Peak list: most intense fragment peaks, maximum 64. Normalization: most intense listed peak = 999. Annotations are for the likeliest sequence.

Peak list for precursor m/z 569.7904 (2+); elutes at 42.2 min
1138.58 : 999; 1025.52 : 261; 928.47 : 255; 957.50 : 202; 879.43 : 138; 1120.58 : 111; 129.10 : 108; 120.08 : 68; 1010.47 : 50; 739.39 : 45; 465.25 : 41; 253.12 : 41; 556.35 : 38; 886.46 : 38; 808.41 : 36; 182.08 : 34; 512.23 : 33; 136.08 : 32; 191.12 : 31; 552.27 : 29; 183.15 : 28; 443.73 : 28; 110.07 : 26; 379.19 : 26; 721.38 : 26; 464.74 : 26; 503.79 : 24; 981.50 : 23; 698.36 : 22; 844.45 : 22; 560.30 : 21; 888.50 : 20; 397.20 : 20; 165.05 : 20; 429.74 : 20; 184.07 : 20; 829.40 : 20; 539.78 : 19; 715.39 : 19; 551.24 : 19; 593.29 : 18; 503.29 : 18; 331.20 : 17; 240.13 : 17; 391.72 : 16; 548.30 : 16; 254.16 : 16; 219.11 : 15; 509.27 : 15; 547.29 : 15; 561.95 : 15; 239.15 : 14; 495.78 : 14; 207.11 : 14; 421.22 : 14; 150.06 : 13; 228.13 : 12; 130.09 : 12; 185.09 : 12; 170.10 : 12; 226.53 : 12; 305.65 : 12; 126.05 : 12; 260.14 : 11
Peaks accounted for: y1 +Y 182.08, y2 +A 253.12, y7 879.43, y8 +M 1010.47, b2 +KM 260.14, b3 +H 397.20, b4 +D 512.23, b6 +KV 739.39, b7 +F 886.46, b7++ 443.73, b8 +A 957.50, b3-H2O 379.19, b6-H2O 721.38, H immonium 110.07, F immonium 120.08, Y immonium 136.08
Assignment: KMHDKVFAY
Chance of being right: 0.99
Alternatives: nothing close
Mods: none
Monoisotopic mass: 1137.5641 Da
Mass error: +1.9 ppm
Share of listed intensity explained: 24%
Bonds covered: 7 of 8
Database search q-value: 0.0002
Source protein: Low density lipoprotein receptor adapter protein 1 (LDLRAP1, Q5SW96)
Location: 123-131
Order taken from the database: K5-V6

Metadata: The biological source of the sample is Homo sapiens. The sample: material: primary tumor tissue (colon); clinical group: colorectal adenocarcinoma; extract: HLA class I peptides (W6/32 immunoprecipitation). No digest: the peptides were measured without adding a protease. The measurements were made on Orbitrap Ascend.